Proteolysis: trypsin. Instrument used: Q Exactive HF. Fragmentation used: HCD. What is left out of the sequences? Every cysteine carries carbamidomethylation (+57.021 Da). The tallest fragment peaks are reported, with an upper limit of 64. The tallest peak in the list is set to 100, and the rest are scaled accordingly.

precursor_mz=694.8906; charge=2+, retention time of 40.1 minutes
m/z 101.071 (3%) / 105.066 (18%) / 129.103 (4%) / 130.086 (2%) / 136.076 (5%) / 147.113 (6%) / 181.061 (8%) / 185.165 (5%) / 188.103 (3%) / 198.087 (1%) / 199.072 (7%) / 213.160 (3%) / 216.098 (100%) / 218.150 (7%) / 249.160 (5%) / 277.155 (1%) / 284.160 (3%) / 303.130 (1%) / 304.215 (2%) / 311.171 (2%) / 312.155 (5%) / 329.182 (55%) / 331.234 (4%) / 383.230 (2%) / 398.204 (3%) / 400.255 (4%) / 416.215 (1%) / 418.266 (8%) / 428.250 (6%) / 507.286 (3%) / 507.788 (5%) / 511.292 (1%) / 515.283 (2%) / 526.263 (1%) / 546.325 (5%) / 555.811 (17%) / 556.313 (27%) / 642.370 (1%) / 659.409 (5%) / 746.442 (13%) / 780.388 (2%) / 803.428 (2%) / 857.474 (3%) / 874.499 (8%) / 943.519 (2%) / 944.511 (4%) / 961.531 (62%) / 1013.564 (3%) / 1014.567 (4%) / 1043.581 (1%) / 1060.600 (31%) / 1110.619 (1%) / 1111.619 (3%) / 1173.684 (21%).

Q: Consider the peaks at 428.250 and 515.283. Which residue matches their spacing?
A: With a residue mass of 87.032, serine (S) matches the gap of 87.033.

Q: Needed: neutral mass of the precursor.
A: Result 1387.767 Da; calc: (m/z − 1.00728) × 2.

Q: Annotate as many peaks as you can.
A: imm(Q) 101.071, y1-H2O+ 129.103, y1-NH3+ 130.086, y1+ 147.113, int(LV-CO) 185.165, a2+ 188.103, b2-H2O+ 198.087, b2-NH3+ 199.072, int(LV) 213.160, b2+ 216.098, y2+ 218.150, int(SQS) 303.130, b3-H2O+ 311.171, b3-NH3+ 312.155, b3+ 329.182, y3+ 331.234, y4-H2O+ 400.255, int(SQSL) 416.215, y4+ 418.266, b4+ 428.250, b5+ 515.283, y5+ 546.325, y6+ 659.409, y7+ 746.442, y8-NH3+ 857.474, y8+ 874.499, y9-H2O+ 943.519, y9-NH3+ 944.511, y9+ 961.531, y10-NH3+ 1043.581, y10+ 1060.600, y11+ 1173.684

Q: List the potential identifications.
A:
  SQLVSQSLQSLAK (prob. 99%)

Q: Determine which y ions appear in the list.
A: y1, y2, y3, y4, y5, y6, y7, y8, y9, y10 and y11.

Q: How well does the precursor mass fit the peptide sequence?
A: The m/z should be 694.8908 in theory, so the error is -0.3 ppm.

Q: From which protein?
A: PilJ protein (pilJ, P73173), residues 926 to 938.